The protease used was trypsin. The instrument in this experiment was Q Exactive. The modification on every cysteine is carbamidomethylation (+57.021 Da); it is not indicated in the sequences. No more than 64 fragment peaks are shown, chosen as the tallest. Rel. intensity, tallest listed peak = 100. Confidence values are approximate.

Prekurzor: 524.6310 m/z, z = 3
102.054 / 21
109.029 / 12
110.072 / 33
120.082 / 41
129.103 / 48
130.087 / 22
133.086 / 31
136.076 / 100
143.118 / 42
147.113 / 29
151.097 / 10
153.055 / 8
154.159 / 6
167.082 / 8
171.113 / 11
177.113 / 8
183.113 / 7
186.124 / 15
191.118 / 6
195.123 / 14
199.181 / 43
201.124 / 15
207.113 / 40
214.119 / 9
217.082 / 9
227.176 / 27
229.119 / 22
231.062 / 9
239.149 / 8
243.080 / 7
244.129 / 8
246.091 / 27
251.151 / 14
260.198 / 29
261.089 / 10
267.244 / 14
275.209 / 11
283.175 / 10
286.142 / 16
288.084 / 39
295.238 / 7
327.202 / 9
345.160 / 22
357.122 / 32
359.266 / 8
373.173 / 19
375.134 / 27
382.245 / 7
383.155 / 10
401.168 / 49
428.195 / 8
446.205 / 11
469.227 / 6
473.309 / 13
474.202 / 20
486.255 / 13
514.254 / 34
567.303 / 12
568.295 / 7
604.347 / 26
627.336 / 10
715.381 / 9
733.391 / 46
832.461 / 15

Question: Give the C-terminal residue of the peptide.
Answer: That is lysine (K).

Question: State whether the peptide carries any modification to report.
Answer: The answer is no.

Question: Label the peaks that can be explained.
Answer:
| m/z | ion |
|---|---|
| 147.113 | y1 |
| 260.198 | y2 |
| 359.266 | y3 |
| 473.309 | y4 |
| 604.347 | y5 |
| 733.391 | y6 |
| 832.461 | y7 |
| 227.176 | b2 |
| 627.336 | b6 |
| 129.103 | y1-H2O |
| 130.087 | y1-NH3 |
| 715.381 | y6-H2O |
| 199.181 | a2 |
| 286.142 | internal DGL |
| 288.084 | internal DDG |
| 327.202 | internal NVL |
| 345.160 | internal MNV |
| 357.122 | internal EMN-H2O |
| 375.134 | internal EMN |
| 401.168 | internal IDDG |
| 474.202 | internal VEMN |
| 102.054 | E immonium |

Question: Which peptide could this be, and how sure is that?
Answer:
1. ILIDDGLVEMNVLK: almost certain

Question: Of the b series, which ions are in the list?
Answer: b2 and b6.

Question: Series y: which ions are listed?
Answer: y1, y2, y3, y4, y5, y6 and y7.

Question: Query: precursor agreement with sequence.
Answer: Theoretical m/z = 524.6286, thus error = +4.5 ppm.